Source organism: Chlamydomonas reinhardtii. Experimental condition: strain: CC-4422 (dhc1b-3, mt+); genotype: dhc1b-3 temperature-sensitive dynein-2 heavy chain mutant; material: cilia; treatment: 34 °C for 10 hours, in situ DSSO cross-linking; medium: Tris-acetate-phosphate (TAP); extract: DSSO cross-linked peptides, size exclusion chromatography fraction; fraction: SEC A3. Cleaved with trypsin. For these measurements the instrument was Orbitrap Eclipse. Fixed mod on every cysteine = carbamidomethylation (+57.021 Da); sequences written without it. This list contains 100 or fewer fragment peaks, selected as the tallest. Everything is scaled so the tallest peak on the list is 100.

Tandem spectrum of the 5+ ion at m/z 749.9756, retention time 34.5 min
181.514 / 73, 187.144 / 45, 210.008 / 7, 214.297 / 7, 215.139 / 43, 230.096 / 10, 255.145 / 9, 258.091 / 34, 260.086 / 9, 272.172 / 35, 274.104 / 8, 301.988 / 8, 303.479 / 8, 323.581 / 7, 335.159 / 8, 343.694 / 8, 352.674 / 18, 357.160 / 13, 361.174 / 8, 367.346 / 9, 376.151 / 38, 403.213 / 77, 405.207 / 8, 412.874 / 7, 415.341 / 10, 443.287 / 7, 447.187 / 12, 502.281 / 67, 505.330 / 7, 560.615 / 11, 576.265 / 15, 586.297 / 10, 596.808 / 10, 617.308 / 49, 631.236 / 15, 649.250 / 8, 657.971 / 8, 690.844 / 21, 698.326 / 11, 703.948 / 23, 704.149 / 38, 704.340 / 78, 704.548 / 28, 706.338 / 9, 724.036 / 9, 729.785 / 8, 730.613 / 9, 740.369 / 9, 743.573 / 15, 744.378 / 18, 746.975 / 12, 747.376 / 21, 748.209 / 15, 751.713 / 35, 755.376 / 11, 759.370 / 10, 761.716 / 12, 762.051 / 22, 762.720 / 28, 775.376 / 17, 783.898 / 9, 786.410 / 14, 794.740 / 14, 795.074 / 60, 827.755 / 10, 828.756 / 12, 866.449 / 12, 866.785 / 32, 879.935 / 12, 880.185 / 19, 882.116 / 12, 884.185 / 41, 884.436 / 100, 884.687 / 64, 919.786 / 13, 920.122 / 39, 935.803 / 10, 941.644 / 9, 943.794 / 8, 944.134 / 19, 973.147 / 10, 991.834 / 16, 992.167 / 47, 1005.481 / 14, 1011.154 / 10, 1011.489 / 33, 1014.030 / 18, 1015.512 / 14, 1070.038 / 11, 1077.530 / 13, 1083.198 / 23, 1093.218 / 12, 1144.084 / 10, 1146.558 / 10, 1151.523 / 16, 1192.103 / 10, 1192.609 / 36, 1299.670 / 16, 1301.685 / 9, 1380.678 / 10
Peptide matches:
1. ITPCVWSDTNGHKLPALLLEHNVPYDASDVMPR	highly likely
Modified residues: only the fixed ones
Elemental formula: C166H257N45O50S2
Monoisotopic mass: 3744.8392 Da
Precursor error: +0.6 ppm
Intensity explained: 28%
Cleavages seen: 8 of 32
Protein's organism: Chlamydomonas reinhardtii
Fragment matches: a2 at 187.14; b2 at 215.14; y2-NH3 at 255.15; y2 at 272.17; int DAS at 274.10; y6(2+) at 352.67; int PCV at 357.16; int PYD at 376.15; y3 at 403.21; int PYDA at 447.19; y4 at 502.28; y5 at 617.31; int PYDASD at 649.25; y6 at 704.34; y7 at 775.38; b21(3+) at 795.07